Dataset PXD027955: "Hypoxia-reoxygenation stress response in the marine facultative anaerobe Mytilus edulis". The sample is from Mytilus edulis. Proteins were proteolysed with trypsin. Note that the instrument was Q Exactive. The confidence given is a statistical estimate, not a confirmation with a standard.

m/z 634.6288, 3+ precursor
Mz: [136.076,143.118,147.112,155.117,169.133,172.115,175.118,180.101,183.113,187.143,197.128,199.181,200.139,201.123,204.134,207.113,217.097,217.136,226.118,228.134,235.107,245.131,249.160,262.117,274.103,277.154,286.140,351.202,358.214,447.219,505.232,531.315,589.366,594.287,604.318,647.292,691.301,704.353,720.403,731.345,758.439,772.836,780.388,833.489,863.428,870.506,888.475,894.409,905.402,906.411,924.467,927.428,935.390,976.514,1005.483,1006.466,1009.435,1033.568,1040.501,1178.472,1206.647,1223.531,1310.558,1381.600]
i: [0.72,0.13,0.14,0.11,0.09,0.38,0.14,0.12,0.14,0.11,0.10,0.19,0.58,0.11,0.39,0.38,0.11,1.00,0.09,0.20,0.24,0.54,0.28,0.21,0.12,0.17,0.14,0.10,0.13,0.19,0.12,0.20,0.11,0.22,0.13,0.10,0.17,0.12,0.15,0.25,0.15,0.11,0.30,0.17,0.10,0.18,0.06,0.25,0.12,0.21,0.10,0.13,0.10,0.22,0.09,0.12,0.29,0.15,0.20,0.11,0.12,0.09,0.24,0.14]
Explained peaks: 136.076 imm(Y); 147.112 y1; 204.134 y2; 217.136 a2; 245.131 b2; 274.103 int ASD; 358.214 b3; 447.219 y5; 594.287 y6; 691.301 y13^2; 731.345 y7; 772.836 y14^2; 894.409 y8; 1009.435 y9; 1223.531 y11; 1310.558 y12; 1381.600 y13
Leading candidate: MLIYASDVDYHFAGDGK
Chance of being right: 0.99
Formula: C86H124N20O27S
Calculated mass: 1900.8665 Da
Precursor error: -1.0 ppm
Bond coverage: 12 of 16
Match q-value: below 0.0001
Protein: Integrin beta (MEDL_52080, A0A8S3UF43)
Protein's organism: Mytilus edulis
Observed mass: 1900.865 Da
Order taken from the database: M1-L2, D7-V8, A13-D15